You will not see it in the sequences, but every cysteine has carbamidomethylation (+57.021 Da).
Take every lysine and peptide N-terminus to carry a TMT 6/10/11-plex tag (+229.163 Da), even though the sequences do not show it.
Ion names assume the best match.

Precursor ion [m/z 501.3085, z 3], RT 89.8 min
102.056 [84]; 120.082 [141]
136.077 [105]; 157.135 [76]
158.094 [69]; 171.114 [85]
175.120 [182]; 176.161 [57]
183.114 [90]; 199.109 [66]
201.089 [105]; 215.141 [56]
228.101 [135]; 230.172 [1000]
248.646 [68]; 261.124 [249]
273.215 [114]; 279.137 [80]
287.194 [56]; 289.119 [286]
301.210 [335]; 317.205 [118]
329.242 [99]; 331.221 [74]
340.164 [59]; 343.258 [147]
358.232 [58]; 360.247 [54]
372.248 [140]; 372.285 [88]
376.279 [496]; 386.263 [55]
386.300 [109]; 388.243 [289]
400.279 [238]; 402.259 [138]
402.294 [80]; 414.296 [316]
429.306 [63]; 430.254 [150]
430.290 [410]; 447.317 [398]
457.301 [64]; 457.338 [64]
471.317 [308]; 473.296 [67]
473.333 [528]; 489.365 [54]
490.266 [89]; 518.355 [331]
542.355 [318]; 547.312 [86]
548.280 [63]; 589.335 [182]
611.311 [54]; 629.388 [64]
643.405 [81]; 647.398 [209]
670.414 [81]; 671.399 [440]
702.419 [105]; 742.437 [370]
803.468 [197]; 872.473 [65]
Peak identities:
230.17 → whole tag
376.28 → y1+
671.40 → b5+
430.29 → y2-NH3+
447.32 → y2+
742.44 → b6+
301.21 → b1+
518.36 → y3+
542.36 → b4+
471.32 → b3+
647.40 → y4+
372.25 → b2+
273.22 → a1+
102.06 → immonium E
643.41 → a5+
629.39 → y4-H2O+
429.31 → y2-H2O+
What it could be:
- AAVAQ[+0.9840]ALEAAK - 0.99
Modifications: deamidation on Q5 | Mass error: +7.9 ppm | Share of listed intensity explained: 48% | Backbone bonds with an ion: 10 of 10 | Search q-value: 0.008 | Species: Desulfitobacterium hafniense | Stretches of unproven order: none

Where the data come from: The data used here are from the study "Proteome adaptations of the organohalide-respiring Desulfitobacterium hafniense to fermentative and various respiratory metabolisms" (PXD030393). Material from Desulfitobacterium hafniense DCB-2 was analysed. Sample conditions: strain: DCB-2; material: cells; extract: OFF-Gel peptide fraction; fraction: 07. Protein digestion was performed with trypsin. The fragmentation method was HCD, and the measurements were made on Orbitrap Fusion Lumos.